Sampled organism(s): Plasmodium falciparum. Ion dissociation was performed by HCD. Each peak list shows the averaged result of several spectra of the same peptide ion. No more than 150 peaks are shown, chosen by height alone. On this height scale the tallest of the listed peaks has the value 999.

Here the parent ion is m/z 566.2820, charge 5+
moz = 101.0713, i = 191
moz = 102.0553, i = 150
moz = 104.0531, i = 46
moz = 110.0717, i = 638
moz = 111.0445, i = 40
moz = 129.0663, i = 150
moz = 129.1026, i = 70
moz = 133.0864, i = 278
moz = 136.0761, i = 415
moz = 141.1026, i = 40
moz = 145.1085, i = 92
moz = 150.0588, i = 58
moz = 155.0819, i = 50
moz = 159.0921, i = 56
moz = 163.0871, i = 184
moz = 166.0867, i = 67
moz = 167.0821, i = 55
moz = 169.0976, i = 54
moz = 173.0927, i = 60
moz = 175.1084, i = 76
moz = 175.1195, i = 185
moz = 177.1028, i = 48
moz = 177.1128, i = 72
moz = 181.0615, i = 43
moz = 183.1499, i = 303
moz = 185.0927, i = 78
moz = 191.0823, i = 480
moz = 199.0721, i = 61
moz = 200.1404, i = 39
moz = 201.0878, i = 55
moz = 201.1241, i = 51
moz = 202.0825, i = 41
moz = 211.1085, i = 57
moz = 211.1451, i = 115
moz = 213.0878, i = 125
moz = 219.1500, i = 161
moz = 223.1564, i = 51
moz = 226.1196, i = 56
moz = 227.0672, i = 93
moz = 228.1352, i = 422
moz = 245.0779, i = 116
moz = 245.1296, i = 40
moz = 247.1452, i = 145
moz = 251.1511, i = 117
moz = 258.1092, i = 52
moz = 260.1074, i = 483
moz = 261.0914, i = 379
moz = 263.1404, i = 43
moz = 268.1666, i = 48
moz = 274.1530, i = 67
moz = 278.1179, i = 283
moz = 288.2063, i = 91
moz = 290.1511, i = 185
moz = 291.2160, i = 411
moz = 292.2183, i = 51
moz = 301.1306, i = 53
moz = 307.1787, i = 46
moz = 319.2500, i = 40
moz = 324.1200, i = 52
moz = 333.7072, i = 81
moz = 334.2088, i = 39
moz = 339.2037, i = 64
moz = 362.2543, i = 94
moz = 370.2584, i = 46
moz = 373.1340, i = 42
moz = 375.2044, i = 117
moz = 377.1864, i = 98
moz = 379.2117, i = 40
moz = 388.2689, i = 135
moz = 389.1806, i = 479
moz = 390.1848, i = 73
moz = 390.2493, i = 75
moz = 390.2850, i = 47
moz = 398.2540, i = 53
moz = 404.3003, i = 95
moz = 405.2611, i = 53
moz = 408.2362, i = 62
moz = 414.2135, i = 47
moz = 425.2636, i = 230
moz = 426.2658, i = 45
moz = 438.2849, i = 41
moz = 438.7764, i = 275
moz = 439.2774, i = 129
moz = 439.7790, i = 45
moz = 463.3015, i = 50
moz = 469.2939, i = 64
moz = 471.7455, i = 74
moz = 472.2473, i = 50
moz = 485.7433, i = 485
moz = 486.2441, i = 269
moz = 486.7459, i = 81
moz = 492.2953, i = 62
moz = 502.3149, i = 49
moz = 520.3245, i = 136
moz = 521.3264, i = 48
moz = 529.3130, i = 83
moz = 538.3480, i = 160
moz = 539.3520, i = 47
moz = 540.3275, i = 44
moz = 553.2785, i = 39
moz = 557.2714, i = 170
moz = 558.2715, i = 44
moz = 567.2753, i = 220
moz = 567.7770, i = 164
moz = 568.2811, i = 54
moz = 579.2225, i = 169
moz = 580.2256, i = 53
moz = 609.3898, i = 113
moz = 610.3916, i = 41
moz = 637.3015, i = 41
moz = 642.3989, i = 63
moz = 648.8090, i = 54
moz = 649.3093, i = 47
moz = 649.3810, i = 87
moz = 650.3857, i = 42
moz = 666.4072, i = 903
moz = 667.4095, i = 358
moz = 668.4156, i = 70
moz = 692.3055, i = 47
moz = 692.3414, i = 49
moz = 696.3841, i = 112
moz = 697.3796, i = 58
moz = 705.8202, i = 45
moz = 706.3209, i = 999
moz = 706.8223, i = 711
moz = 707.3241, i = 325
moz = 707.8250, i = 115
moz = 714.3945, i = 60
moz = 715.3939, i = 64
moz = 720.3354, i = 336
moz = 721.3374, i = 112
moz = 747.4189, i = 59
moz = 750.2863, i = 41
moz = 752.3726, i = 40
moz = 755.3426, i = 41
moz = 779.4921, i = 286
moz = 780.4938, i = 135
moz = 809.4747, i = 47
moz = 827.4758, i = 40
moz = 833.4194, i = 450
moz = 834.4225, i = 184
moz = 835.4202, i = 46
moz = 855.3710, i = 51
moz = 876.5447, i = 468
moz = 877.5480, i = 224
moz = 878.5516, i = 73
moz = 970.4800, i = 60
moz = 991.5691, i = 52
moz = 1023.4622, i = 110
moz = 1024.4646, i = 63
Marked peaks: 175.1195 -> y1; 288.2063 -> y2; 425.2636 -> y3; 538.3480 -> y4; 609.3898 -> y5; 666.4072 -> y6; 333.7072 -> y6 2+; 779.4921 -> y7; 390.2493 -> y7 2+; 876.5447 -> y8; 438.7764 -> y8 2+; 991.5691 -> y9; 274.1530 -> b1; 389.1806 -> b2; 557.2714 -> b4; 720.3354 -> b5; 833.4194 -> b6; 970.4800 -> b7; 485.7433 -> b7 2+; 648.8090 -> b9 2+; 706.3209 -> b10 2+; 408.2362 -> y3-NH3; 649.3810 -> y6-NH3; 692.3414 -> a5; 101.0713 -> int AG-CO; 129.0663 -> int AG; 141.1026 -> int PA-CO; 169.0976 -> int PA; 173.0927 -> int AE-CO; 183.1499 -> int PL-CO; 185.0927 -> int DP-CO; 201.0878 -> int AE; 211.1451 -> int PL; 213.0878 -> int DP; 223.1564 -> int LH-CO; 226.1196 -> int PAG; 227.0672 -> int ED-H2O; 245.0779 -> int ED; 251.1511 -> int LH; 258.1092 -> int GAE; 268.1666 -> int PLG; 301.1306 -> int HY; 339.2037 -> int PLGA; 373.1340 -> int GAED; 379.2117 -> int GAIH; 414.2135 -> int YLH; 579.2225 -> int HYYD; 102.0553 -> immonium E; 110.0717 -> immonium H; 136.0761 -> immonium Y; 145.1085 -> cleaved tag; 334.2088 -> y6 2+ isotope; 390.1848 -> b2 isotope; 426.2658 -> y3 isotope; 439.2774 -> y8 2+ isotope; 439.7790 -> y8 2+ 2nd isotope; 486.2441 -> b7 2+ isotope; 486.7459 -> b7 2+ 2nd isotope; 539.3520 -> y4 isotope; 558.2715 -> b4 isotope; 580.2256 -> int HYYD isotope; 610.3916 -> y5 isotope; 649.3093 -> b9 2+ isotope; 650.3857 -> y6-NH3 isotope; 667.4095 -> y6 isotope; 668.4156 -> y6 2nd isotope; 706.8223 -> b10 2+ isotope; 707.3241 -> b10 2+ 2nd isotope; 707.8250 -> b10 2+ 3rd isotope; 721.3374 -> b5 isotope; 780.4938 -> y7 isotope; 834.4225 -> b6 isotope; 835.4202 -> b6 2nd isotope; 877.5480 -> y8 isotope; 878.5516 -> y8 2nd isotope
Proposed sequence: [iTRAQ4plex]-EDPAYLHYYDPAGAEDPLGAIHLR (very strong)
Mods: an iTRAQ 4-plex tag on the N-terminus | Calculated monoisotopic mass: 2826.3735 Da | Residues the ladder does not order: P3-A4, P11-E15